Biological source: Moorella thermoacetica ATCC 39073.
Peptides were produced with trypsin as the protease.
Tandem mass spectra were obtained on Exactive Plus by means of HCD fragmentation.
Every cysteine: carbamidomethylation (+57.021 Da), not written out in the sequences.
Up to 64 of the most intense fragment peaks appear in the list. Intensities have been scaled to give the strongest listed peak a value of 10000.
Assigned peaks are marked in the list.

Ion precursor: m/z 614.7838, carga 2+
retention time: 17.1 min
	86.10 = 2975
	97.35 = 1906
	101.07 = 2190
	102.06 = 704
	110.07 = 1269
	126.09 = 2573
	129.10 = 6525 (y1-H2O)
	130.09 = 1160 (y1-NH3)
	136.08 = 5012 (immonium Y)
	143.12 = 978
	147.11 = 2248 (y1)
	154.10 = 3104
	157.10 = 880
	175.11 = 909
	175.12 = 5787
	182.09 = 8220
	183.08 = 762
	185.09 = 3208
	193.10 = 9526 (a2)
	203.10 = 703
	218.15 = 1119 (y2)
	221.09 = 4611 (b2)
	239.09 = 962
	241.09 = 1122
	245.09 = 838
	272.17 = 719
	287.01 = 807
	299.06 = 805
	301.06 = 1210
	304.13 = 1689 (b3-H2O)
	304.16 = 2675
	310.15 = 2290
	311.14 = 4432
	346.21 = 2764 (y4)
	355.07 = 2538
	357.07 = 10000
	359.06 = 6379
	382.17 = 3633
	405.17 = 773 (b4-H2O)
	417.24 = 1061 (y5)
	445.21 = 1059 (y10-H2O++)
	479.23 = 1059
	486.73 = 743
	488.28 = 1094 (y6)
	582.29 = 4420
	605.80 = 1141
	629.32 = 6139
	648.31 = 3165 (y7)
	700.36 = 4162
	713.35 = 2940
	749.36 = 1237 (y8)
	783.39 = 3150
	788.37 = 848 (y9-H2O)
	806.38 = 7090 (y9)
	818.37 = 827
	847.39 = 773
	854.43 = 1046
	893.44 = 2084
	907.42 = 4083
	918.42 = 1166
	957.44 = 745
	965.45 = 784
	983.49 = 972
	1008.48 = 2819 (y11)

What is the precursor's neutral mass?
The expression (m/z − 1.00728) × 2 evaluates to 1227.553 Da.

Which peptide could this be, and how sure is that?
GYTTGTCAAGAAK, almost certain

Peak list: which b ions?
b2.